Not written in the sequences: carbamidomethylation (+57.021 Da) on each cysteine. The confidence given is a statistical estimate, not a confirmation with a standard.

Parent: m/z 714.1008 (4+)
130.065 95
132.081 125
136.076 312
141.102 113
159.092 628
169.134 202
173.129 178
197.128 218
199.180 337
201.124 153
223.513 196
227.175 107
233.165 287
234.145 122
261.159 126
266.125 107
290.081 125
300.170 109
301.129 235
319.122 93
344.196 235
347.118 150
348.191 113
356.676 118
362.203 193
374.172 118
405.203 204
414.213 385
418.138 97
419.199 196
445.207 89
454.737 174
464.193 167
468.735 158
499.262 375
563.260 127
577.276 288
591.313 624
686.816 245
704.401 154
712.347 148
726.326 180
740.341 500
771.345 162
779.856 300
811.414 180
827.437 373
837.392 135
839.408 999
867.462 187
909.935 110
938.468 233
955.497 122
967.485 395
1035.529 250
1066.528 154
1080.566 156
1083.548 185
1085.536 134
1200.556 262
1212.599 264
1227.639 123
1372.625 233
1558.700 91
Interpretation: IYHYYVPVFLWCEQQISQHQSK
Match probability: 0.99
Calculated mass: 2852.3745 Da
Cleavages seen: 15 of 21
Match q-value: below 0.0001
Protein: D-glycerate 3-kinase, chloroplastic (KK1_013745, A0A151SU64)
Protein's organism: Cajanus cajan
Identified fragments:
136.076  imm Y
159.092  imm W
169.134  int VP-28
173.129  int IS-28
197.128  int VP
201.124  int IS
233.165  int FL-28
234.145  y2
261.159  int FL
266.125  int QH
290.081  int CE
300.170  int LW
301.129  int YH
319.122  int WC-28
344.196  y3-18
347.118  int WC
362.203  y3
414.213  b3
418.138  int CEQ
464.193  int YHY
468.735  b7^2
499.262  y4
563.260  int HYYV
577.276  b4
686.816  y11^2
712.347  a5
740.341  b5
771.345  y12-17^2
779.856  y12^2
811.414  a6
827.437  y7
839.408  b6
909.935  y14^2
938.468  y8-17
955.497  y8
1035.529  b8
1066.528  y9-17
1083.548  y9
1212.599  y10
1372.625  y11
1558.700  y12

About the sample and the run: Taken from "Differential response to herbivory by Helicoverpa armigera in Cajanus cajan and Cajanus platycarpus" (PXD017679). Source organism: Cajanus cajan. Proteolytic enzyme: trypsin. Source instrument: Q Exactive HF.